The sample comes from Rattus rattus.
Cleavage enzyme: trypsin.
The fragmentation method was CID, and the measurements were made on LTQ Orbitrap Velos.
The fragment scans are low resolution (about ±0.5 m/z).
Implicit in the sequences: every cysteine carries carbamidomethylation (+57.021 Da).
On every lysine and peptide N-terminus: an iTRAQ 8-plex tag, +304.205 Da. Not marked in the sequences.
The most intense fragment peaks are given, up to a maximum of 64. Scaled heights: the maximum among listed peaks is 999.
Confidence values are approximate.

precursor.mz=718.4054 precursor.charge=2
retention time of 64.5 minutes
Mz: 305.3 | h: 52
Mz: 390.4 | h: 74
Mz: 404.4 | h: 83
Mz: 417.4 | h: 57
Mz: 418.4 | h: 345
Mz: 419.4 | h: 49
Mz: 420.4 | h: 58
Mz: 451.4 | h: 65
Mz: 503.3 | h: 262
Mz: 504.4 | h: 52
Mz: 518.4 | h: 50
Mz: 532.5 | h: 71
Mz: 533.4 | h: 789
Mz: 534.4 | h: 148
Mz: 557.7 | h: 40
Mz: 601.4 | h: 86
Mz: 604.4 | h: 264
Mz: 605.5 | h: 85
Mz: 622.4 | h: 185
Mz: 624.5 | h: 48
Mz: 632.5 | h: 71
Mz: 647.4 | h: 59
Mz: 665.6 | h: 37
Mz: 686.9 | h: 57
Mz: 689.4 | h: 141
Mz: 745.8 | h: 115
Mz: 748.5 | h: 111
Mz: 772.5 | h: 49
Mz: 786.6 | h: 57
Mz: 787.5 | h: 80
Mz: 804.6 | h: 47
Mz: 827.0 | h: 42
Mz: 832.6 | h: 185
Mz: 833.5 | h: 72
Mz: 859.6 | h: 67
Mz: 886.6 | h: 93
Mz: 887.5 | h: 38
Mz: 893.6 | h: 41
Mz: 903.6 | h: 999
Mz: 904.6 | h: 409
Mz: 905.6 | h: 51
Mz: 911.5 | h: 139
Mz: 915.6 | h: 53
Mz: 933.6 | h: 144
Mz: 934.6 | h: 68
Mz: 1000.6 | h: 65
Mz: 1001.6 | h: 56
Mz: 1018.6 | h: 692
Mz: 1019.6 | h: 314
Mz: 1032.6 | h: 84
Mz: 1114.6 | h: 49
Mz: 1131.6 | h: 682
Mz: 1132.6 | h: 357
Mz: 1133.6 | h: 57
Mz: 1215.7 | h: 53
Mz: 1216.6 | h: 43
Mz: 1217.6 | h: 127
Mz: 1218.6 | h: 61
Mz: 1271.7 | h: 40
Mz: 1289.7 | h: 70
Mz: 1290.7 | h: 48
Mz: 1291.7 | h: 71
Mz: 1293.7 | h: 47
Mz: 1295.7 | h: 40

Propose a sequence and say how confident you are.
  IDALSEVTQR (almost certain, 99%)

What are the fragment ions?
- 404.4: y3
- 503.3: y4
- 632.5: y5
- 832.6: y7
- 903.6: y8
- 1018.6: y9
- 418.4: b1
- 533.4: b2
- 604.4: b3
- 804.6: b5
- 933.6: b6
- 1032.6: b7
- 886.6: y8-NH3
- 1000.6: y9-H2O
- 786.6: b5-H2O
- 787.5: b5-NH3
- 915.6: b6-H2O
- 390.4: a1
- 419.4: b1 isotope
- 504.4: y4 isotope
- 534.4: b2 isotope
- 605.5: b3 isotope
- 833.5: y7 isotope
- 887.5: y8-NH3 isotope
- 904.6: y8 isotope
- 934.6: b6 isotope
- 1019.6: y9 isotope

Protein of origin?
Kelch repeat and BTB (POZ) domain containing 2 (Predicted), isoform CRA_a (Kbtbd2, A6K117, Rattus norvegicus), residues 222 to 231.